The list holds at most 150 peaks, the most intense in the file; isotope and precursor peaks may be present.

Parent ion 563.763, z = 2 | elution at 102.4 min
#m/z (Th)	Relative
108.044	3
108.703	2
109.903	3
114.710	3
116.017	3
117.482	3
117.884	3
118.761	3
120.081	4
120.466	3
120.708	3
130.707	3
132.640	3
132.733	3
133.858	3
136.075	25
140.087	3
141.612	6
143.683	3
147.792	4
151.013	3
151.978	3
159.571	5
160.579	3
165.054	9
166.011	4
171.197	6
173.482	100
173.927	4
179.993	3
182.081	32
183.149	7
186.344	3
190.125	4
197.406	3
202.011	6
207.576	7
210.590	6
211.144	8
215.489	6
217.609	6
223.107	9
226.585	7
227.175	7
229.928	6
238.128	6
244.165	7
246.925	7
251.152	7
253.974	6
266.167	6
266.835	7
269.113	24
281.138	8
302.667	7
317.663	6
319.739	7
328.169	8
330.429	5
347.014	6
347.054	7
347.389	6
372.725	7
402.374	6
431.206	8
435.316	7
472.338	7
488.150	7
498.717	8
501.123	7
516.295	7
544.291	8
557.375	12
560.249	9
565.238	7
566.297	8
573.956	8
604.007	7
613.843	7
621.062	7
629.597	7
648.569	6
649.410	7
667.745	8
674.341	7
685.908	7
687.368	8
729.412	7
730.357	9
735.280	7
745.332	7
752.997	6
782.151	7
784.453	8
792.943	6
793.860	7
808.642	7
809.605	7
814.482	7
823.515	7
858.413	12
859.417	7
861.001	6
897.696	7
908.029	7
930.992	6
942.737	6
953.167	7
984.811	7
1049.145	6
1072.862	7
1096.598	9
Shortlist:
- IPFWEGQSY, probability 75%
- another sequence or form, probability 25%
Measured neutral mass: 1125.511 Da
Peaks accounted for: 182.081 y1; 269.113 y2; 211.144 b2; 544.291 b4; 730.357 b6; 858.413 b7; 183.149 a2; 516.295 a4; 120.081 Imm-F; 136.075 Imm-Y; 859.417 b7 isotope

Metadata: Sample source (organism): Chlamydomonas reinhardtii. The sample was digested using trypsin. Spectra were recorded on Orbitrap Fusion using HCD fragmentation.